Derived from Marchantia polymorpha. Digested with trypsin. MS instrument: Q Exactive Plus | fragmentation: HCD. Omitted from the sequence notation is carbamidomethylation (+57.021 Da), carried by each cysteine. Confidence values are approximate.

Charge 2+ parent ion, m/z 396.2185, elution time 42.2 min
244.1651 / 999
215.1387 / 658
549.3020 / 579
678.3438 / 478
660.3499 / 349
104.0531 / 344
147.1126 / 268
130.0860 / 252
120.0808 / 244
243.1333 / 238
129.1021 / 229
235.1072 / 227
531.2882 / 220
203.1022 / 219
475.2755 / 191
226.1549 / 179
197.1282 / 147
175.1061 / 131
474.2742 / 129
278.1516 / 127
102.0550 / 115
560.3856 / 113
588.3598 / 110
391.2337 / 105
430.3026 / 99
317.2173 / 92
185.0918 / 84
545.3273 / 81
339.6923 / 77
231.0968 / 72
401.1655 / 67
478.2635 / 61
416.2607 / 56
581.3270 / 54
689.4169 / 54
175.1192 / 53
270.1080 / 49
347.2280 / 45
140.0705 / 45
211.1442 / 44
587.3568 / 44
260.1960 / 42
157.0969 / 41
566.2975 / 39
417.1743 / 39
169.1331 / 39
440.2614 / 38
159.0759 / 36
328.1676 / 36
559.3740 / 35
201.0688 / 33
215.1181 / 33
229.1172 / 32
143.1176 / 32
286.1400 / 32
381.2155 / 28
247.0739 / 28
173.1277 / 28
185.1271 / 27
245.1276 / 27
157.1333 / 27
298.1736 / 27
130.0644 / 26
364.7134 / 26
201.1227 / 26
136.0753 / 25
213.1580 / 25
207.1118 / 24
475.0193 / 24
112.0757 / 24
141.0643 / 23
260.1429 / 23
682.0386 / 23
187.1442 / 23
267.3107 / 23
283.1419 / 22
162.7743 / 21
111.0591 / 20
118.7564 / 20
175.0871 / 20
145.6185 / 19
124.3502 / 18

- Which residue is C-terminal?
  Lysine (K)

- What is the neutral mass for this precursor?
  Using (m/z − 1.00728) × 2, the mass is 790.422 Da.

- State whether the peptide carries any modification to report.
  None.

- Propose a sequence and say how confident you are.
  LEASFPK
Probability: 0.99
Lower-ranked matches: n/a

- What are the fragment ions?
  y1 at 147.1126; y2 at 244.1651; y3 at 391.2337; y4 at 478.2635; y5 at 549.3020; y6 at 678.3438; b2 at 243.1333; y1-H2O at 129.1021; y1-NH3 at 130.0860; y2-H2O at 226.1549; y5-H2O at 531.2882; a2 at 215.1387; int. AS-H2O at 141.0643; int. AS at 159.0759; int. SF-CO at 207.1118; int. SF at 235.1072; int. FP at 245.1276; Imm-E at 102.0550; Imm-F at 120.0808

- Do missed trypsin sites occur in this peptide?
  No site was missed.